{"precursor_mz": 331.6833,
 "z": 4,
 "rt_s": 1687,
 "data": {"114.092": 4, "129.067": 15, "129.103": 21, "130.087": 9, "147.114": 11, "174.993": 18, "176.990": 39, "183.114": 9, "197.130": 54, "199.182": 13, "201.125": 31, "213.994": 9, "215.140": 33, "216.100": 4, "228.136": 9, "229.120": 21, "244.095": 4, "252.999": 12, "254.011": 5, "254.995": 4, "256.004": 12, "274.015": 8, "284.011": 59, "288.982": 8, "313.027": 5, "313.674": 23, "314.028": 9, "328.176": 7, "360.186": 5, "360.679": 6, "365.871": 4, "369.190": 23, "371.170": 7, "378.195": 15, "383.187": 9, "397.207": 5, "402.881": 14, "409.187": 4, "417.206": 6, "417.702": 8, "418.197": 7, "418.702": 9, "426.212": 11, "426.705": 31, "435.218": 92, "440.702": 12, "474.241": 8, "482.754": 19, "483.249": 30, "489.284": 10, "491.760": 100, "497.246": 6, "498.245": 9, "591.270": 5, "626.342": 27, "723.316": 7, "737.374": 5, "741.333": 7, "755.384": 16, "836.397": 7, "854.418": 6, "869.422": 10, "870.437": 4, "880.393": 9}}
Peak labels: y1 = 147.11, y4 = 489.28, y5 = 626.34, y5²⁺ = 313.67, y6 = 755.38, y6²⁺ = 378.20, y7 = 869.42, y7²⁺ = 435.22, y8²⁺ = 491.76, y8³⁺ = 328.18, y9³⁺ = 365.87, b2 = 229.12, y1-H2O = 129.10, y1-NH3 = 130.09, y6-H2O = 737.37, y6-H2O²⁺ = 369.19, y7-H2O²⁺ = 426.21, y7-NH3²⁺ = 426.71, y8-H2O²⁺ = 482.75, y8-NH3²⁺ = 483.25, a2 = 201.13, internal NE-CO = 216.10, internal LN = 228.14, internal NE = 244.10
Peptide call: VEILNEHRGEK
Assignment confidence: 99%
Modifications: none
Elemental formula: C56H94N18O19
Calculated mass: 1322.6943 Da
Error: +7.4 ppm
Residues the ladder does not order: V1-E2, R8-E10

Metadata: The sample was obtained from Homo sapiens. The enzyme used for digestion was trypsin. Ions fragmented via HCD.